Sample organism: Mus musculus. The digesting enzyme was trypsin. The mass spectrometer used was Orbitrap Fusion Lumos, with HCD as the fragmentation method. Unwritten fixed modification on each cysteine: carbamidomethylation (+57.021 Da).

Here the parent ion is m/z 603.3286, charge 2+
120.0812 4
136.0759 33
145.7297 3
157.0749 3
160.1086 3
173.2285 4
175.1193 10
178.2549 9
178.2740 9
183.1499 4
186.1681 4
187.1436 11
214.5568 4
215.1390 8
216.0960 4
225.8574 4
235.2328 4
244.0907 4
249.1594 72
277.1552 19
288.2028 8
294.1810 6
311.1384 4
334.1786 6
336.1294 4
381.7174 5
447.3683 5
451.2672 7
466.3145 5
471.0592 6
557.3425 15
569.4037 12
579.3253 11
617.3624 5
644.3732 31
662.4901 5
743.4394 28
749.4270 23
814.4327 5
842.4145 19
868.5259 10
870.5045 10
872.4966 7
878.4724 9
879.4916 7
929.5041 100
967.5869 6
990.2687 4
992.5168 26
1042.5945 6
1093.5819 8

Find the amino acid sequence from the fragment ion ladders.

With m/z 603.3286 and charge 2+, the precursor has a neutral mass of 1204.643 Da.

y series, reading in from the C-terminus, initial value water plus a proton (19.018):
y1 175.1193: +156.1015 = R
y2 288.2028: +113.0835 = L/I
y ion 557.3425: +269.1397 = an unread stretch
y ion 644.3732: +87.0307 = S
y ion 743.4394: +99.0662 = V
y ion 872.4966: +129.0572 = E
y ion 929.5041: +57.0075 = G
y ion 1042.5945: +113.0904 = L/I
Remainder from the last y ion to MH+: 163.06 = Y

Reading from the N-terminal end, the b series starts at a proton (1.007):
b2 277.1552: +276.1479 = a gap (could be L/I + Y, in either order)
b3 334.1786: +57.0234 = G

Result: YLGEVS(269.1397 Da)LR, incomplete where a mass is shown. Leu and Ile weigh the same, so both are written L.

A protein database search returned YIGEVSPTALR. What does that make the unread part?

- PTA: calculated 269.138, observed 269.1397
Total: 1204.645 Da calculated, 1204.643 Da from the precursor.

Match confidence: very strong, 99%
Fragment annotation: 136.0759 = imm(Y), 175.1193 = y1, 249.1594 = a2, 277.1552 = b2, 288.2028 = y2, 334.1786 = b3, 557.3425 = y5, 644.3732 = y6, 743.4394 = y7, 872.4966 = y8, 929.5041 = y9, 1042.5945 = y10